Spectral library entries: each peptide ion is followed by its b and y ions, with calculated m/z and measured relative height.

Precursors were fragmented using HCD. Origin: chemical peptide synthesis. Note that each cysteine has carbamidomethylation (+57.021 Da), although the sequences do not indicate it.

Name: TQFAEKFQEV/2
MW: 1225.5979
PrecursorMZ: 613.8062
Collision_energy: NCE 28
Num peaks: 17
118.086 8 y1
230.114 100 b2
247.129 3 y2
375.187 3 y3
377.182 13 b3
448.219 3 b4
522.256 3 y4
555.267 3 b9^2+
577.262 5 b5
650.351 13 y5
705.357 2 b6
779.393 17 y6
850.430 30 y7
852.425 9 b7
980.484 21 b8
997.499 82 y8
1109.526 7 b9

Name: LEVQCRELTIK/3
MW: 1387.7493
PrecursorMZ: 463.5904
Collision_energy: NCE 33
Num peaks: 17
147.113 46 y1
243.134 36 b2
260.197 19 y2
361.245 8 y3
393.700 2 b6^2+
458.221 2 b7^2+
460.255 7 y7^2+
474.329 4 y4
524.284 23 y8^2+
573.819 100 y9^2+
603.371 2 y5
638.340 68 y10^2+
786.393 4 b6
915.435 4 b7
919.503 6 y7
1047.562 4 y8
1129.567 6 b9

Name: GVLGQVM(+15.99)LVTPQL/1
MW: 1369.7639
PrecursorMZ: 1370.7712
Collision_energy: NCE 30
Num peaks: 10
270.181 22 b3
327.203 22 b4
357.213 97 y3
455.261 54 b5
458.261 55 y4
554.330 54 b6
701.365 85 b7
814.449 100 b8
913.518 49 b9
1014.565 51 b10

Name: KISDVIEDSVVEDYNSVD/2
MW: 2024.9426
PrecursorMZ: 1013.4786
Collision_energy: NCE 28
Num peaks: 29
134.045 2 y1
233.113 26 y2
242.186 7 b2
320.145 16 y3
329.218 5 b3
434.188 19 y4
444.245 16 b4
543.314 50 b5
543.787 6 b10^2+
593.322 13 b11^2+
597.251 11 y5
656.398 82 b6
657.843 7 b12^2+
712.278 5 y6
715.357 34 b13^2+
785.440 43 b7
796.888 13 b14^2+
841.321 18 y7
853.910 13 b15^2+
897.426 95 b16^2+
900.467 41 b8
940.389 16 y8
946.960 7 b17^2+
987.499 33 b9
1086.568 100 b10
1185.636 91 b11
1314.679 35 b12
1429.706 30 b13
1592.769 5 b14

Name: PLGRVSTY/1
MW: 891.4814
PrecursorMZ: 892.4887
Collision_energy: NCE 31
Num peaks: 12
182.081 5 y1
211.144 22 b2
268.166 16 b3
283.129 7 y2
370.161 5 y3
424.267 100 b4
523.335 17 b5
610.367 11 b6
625.330 9 y5
682.352 18 y6
711.415 32 b7
795.436 10 y7

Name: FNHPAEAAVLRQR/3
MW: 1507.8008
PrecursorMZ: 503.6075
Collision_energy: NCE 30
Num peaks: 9
175.119 2 y1
262.119 2 b2
399.178 10 b3
407.256 4 y7^2+
471.778 1 y8^2+
507.296 6 y9^2+
555.823 100 y10^2+
624.352 15 y11^2+
681.373 2 y12^2+

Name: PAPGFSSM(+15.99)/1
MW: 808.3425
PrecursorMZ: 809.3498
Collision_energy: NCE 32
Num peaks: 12
166.053 14 y1
169.097 8 b2
253.085 9 y2
323.171 5 b4
340.117 10 y3
470.240 6 b5
487.186 4 y4
544.207 3 y5
557.272 3 b6
641.260 100 y6
644.304 2 b7
712.297 7 y7

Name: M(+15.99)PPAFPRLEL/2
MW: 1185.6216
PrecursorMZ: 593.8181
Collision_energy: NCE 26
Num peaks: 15
132.102 2 y1
245.095 16 b2
342.148 3 b3
413.185 5 b4
471.774 86 y8^2+
520.300 29 y9^2+
528.271 8 b9^2+
560.254 6 b5
627.382 30 y5
774.451 22 y6
845.488 17 y7
926.492 1 b8
942.541 100 y8
1039.594 12 y9
1055.534 2 b9

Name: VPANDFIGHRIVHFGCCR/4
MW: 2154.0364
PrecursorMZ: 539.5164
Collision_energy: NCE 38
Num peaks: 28
175.119 26 y1
197.128 14 b2
268.166 4 b3
350.139 7 y5^2+
418.668 9 y6^2+
466.893 3 y11^3+
495.180 8 y3
552.202 54 y4
553.610 8 y13^3+
591.952 4 y14^3+
602.795 7 y9^2+
610.830 8 b11^2+
629.967 14 y15^3+
653.646 11 y16^3+
660.365 5 b12^2+
671.324 19 y10^2+
699.270 55 y5
699.835 100 y11^2+
756.377 63 y12^2+
757.388 15 b7
802.428 4 b14^2+
829.911 44 y13^2+
836.329 22 y6
887.425 29 y14^2+
935.397 9 y7
944.446 26 y15^2+
979.965 24 y16^2+
1048.482 8 y8

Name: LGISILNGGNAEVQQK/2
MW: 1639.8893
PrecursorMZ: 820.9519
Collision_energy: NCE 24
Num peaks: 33
147.113 8 y1
171.113 2 b2
275.171 13 y2
284.197 8 b3
371.229 26 b4
403.230 22 y3
484.313 27 b5
502.298 22 y4
522.757 1 y10^2+
579.299 6 y11^2+
597.397 10 b6
631.341 12 y5
635.841 4 y12^2+
679.357 10 y13^2+
702.378 10 y6
711.440 10 b7
735.899 6 y14^2+
764.410 2 y15^2+
768.461 3 b8
816.421 8 y7
825.483 1 b9
873.442 19 y8
930.464 68 y9
939.526 2 b10
1010.563 3 b11
1044.507 100 y10
1139.605 6 b12
1157.591 93 y11
1238.674 9 b13
1270.675 16 y12
1357.707 17 y13
1366.733 4 b14
1494.791 2 b15

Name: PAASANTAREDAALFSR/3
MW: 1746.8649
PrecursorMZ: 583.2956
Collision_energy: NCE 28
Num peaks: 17
169.097 25 b2
175.119 1 y1
240.134 9 b3
327.166 2 b4
409.219 1 y3
542.755 2 b11^2+
568.296 2 y10^2+
578.273 1 b12^2+
593.341 1 y5
613.792 1 b13^2+
618.820 2 y11^2+
664.378 5 y6
675.842 9 y12^2+
711.360 14 y13^2+
754.876 35 y14^2+
790.395 100 y15^2+
825.913 73 y16^2+

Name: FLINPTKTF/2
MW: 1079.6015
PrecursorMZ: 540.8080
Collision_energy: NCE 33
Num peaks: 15
166.086 14 y1
261.160 100 b2
267.134 10 y2
297.168 8 y5^2+
354.190 2 y6^2+
374.244 9 b3
395.229 21 y3
410.732 2 y7^2+
488.287 3 b4
496.277 10 y4
593.329 98 y5
707.372 43 y6
820.456 30 y7
915.530 5 b8
933.540 4 y8